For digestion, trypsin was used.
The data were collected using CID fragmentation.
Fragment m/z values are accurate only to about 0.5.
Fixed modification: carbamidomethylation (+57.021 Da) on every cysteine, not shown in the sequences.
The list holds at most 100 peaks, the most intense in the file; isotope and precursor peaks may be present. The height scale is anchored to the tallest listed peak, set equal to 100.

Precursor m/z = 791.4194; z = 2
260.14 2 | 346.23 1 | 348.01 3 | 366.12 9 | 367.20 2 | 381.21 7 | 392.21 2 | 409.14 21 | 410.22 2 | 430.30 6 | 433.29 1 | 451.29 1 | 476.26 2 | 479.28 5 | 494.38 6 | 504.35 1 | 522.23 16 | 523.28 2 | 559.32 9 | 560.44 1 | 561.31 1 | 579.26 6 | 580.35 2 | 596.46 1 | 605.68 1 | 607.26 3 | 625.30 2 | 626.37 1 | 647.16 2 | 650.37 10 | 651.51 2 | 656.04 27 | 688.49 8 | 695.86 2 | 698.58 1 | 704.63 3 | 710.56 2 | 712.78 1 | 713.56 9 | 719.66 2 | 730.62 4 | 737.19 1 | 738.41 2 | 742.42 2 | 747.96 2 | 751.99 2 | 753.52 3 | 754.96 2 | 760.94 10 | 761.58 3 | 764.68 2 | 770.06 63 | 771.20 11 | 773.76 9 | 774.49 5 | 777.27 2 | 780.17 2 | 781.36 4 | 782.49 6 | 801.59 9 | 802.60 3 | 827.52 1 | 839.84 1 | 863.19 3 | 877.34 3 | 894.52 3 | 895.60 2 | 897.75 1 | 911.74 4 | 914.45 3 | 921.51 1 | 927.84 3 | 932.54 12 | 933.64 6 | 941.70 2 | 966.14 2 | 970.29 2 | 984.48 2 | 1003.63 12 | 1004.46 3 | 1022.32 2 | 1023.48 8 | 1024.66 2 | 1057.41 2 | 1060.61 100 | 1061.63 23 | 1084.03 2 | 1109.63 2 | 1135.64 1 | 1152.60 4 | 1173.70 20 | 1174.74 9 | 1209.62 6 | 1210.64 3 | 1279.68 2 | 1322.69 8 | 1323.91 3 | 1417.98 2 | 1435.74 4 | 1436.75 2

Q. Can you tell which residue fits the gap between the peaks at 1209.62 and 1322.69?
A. They sit 113.07 apart, and that matches leucine or isoleucine (L/I) (residue mass 113.08).

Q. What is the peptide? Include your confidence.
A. (carb)-LDHLGAMLEEGILK
Estimated confidence: 85%

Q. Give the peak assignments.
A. y(10) at 1060.61; y(12) 2+ at 656.04; y(10) isotope at 1061.63; b(3) at 409.14; y(11) at 1173.70; b(4) at 522.23; y(8) at 932.54; y(9) at 1003.63; b(6) at 650.37; y(11) isotope at 1174.74; y(7) at 801.59; y(5) at 559.32; y(13) 2+ at 713.56; b(9) at 1023.48; b(12) at 1322.69; y(6) at 688.49; a(3) at 381.21; parent-H2O 2+ at 782.49; y(8) isotope at 933.64; y(4) at 430.30; b(5) at 579.26; b(11) at 1209.62; a(4) at 494.38; b(7) at 781.36; b(10) at 1152.60; b(13) at 1435.74; b(8) at 894.52; b(11) isotope at 1210.64; y(9) isotope at 1004.46; y(8)-H2O at 914.45; y(7) isotope at 802.60; y(2) at 260.14; b(4) isotope at 523.28; b(5) isotope at 580.35; b(3) isotope at 410.22; b(6) isotope at 651.51; b(9) isotope at 1024.66; b(8) isotope at 895.60; b(13) isotope at 1436.75; y(5) isotope at 560.44

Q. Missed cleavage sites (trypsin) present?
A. Zero missed sites.

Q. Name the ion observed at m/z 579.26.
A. The peak at m/z 579.26 is b(5): the first 5 residues (LDHLG), charge 1+.